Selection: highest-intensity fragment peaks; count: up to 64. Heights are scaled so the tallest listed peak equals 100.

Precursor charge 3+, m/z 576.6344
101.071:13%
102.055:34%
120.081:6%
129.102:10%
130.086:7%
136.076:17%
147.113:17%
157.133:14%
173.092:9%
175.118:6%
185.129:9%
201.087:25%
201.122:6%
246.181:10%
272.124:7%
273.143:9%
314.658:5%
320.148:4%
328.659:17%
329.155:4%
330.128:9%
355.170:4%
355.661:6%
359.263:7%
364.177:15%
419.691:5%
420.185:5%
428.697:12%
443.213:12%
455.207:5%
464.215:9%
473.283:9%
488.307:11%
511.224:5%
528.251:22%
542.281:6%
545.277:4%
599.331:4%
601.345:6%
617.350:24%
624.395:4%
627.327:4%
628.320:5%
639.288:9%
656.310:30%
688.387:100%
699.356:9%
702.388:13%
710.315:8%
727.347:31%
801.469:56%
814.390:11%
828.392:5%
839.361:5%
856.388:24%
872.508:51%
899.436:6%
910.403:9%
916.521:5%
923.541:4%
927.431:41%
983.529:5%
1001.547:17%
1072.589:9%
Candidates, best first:
1. QRNEQAEAIAEELVK [99%]
Mods: none | Chemical formula: C72H122N22O27 | Calculated monoisotopic mass: 1726.8850 Da | Cleavages seen: 11 of 14 | Precursor neutral mass: 1726.881 Da
Fragment annotation:
ion	m/z
a1	101.071
imm E	102.055
y1-H2O	129.102
y1-NH3	130.086
y1	147.113
internal AI-CO	157.133
internal AE-CO	173.092
internal AI	185.129
internal AE	201.087
y2	246.181
internal AEA	272.124
b5-NH3++	320.148
b5++	328.659
internal AEE	330.128
b6-H2O++	355.170
b6-NH3++	355.661
y3	359.263
b6++	364.177
b7-H2O++	419.691
b7-NH3++	420.185
b7++	428.697
internal IAEE	443.213
b8-H2O++	455.207
b8++	464.215
y4	488.307
b4-NH3	511.224
b4	528.251
y5-H2O	599.331
y5	617.350
b5-NH3	639.288
b5	656.310
y6	688.387
a6	699.356
b6-NH3	710.315
b6	727.347
y7	801.469
a7	828.392
b7-NH3	839.361
b7	856.388
y8	872.508
a8	899.436
b8-NH3	910.403
b8	927.431
y9-H2O	983.529
y9	1001.547
y10	1072.589

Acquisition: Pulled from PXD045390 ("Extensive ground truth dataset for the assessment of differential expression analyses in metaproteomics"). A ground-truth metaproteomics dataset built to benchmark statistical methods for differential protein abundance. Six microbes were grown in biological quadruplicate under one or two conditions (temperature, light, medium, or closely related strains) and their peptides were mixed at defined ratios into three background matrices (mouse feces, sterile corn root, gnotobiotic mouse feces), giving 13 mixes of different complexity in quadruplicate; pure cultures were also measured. The protein sample was treated with trypsin for digestion. The fragmentation method was HCD, and the measurements were made on Orbitrap Exploris 480.